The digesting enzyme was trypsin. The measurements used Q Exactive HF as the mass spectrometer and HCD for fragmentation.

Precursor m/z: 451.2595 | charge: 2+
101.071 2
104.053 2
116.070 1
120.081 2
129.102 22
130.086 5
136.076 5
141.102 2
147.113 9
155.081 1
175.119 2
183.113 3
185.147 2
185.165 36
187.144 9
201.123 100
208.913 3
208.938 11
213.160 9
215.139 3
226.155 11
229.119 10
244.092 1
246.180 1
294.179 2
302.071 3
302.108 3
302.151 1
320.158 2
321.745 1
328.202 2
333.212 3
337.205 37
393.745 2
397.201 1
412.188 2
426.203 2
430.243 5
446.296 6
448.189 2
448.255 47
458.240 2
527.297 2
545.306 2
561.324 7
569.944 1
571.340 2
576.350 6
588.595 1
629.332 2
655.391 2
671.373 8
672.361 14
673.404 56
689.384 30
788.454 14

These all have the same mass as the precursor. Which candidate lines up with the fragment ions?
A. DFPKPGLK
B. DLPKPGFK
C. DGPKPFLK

Pick B, DLPKPGFK. Ion types: b and y; matched: 2 for A, 8 for B and 2 for C.

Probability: 0.99
Peaks accounted for:
* 147.113 = y1+
* 294.179 = y2+
* 448.255 = y4+
* 576.350 = y5+
* 673.404 = y6+
* 337.205 = y6++
* 393.745 = y7++
* 229.119 = b2+
* 129.102 = y1-H2O+
* 130.086 = y1-NH3+
* 430.243 = y4-H2O+
* 201.123 = a2+
* 155.081 = int PG
* 226.155 = int PK
* 302.151 = int PGF
* 527.297 = int PKPGF
* 120.081 = Imm-F
Probably mixed in: IVQDLSVK (2+), giving b2+ 213.160, y2+ 246.180, y3+ 333.212, y4+ 446.296, y5+ 561.324, y6+ 689.384, y7+ 788.454